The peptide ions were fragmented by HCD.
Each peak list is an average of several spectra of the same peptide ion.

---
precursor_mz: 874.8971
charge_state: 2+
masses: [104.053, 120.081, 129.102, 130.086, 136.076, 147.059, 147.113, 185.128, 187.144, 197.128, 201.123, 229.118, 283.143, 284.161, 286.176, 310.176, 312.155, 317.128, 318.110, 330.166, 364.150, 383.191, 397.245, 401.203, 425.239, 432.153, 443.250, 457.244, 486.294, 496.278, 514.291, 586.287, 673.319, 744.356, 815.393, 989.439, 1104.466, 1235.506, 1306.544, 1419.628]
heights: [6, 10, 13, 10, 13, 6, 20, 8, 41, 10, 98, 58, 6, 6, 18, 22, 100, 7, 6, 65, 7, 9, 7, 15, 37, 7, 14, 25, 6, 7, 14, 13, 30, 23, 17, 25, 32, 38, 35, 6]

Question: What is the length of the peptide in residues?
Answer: The peptide is 15 residues long.

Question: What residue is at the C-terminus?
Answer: K, lysine.

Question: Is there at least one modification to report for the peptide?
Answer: Reportable modification: yes; propionamide on C8.

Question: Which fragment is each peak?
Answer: 147.113: y1; 310.176: y2; 457.244: y3; 586.287: y4; 673.319: y5; 744.356: y6; 815.393: y7; 989.439: y8; 1104.466: y9; 1235.506: y10; 1306.544: y11; 1419.628: y12; 229.118: b2; 330.166: b3; 443.250: b4; 514.291: b5; 129.102: y1-18; 130.086: y1-17; 312.155: b3-18; 425.239: b4-18; 496.278: b5-18; 201.123: a2; 486.294: a5; 185.128: int(LA); 286.176: int(TLA); 317.128: int(C[Propionamide]AA); 318.110: int(AMD); 364.150: int(SEF); 432.153: int(DC[Propionamide]AA); 104.053: imm M; 120.081: imm F; 136.076: imm Y

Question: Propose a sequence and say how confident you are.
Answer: DITLAMDC[Propionamide]AASEFYK
Confidence: high